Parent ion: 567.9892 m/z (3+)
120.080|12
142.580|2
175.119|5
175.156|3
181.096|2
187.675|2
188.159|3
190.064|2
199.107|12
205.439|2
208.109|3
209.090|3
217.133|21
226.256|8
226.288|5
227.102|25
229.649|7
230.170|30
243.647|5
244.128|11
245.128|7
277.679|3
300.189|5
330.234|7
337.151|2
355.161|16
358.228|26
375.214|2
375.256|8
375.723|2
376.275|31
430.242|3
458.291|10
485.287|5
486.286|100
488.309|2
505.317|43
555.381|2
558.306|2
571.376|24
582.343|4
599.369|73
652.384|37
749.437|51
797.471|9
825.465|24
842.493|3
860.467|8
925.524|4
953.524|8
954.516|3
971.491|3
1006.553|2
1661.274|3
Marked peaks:
m/z 376.275: y1
m/z 505.317: y2
m/z 652.384: y3
m/z 749.437: y4
m/z 358.228: b1
m/z 486.286: b2
m/z 599.369: b3
m/z 825.465: b5
m/z 953.524: b6
m/z 860.467: y5-NH3
m/z 430.242: y5-H2O(2+)
m/z 582.343: b3-NH3
m/z 330.234: a1
m/z 458.291: a2
m/z 571.376: a3
m/z 797.471: a5
m/z 925.524: a6
m/z 199.107: int(PE-CO)
m/z 209.090: int(PE-H2O)
m/z 217.133: int(PF-CO)
m/z 227.102: int(PE)
m/z 245.128: int(PF)
m/z 337.151: int(PEQ-H2O)
m/z 355.161: int(PEQ)
m/z 120.080: imm F
m/z 230.170: whole tag
Proposed sequence: (tmt)-QQLPEQPFEK(tmt), firm
Modifications: a TMT 6/10/11-plex tag on the N-terminus and a TMT 6/10/11-plex tag on K10
Elemental formula: C72[13C]8H126N16[15N]2O22
Theoretical neutral mass: 1700.9503 Da
Share of listed intensity explained: 85%
Bonds covered: 8 of 9
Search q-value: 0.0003
Observed mass: 1700.946 Da
Stretches of unproven order: P4-E5

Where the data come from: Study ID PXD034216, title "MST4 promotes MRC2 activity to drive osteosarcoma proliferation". organism=Homo sapiens. Recorded for this sample: strain: SaOS-2; material: osteosarcoma cells; tmt mix: MST4 overexpression and empty vector control, three replicates each. The protease used was trypsin. The fragmentation method was HCD, and the measurements were made on Orbitrap Fusion.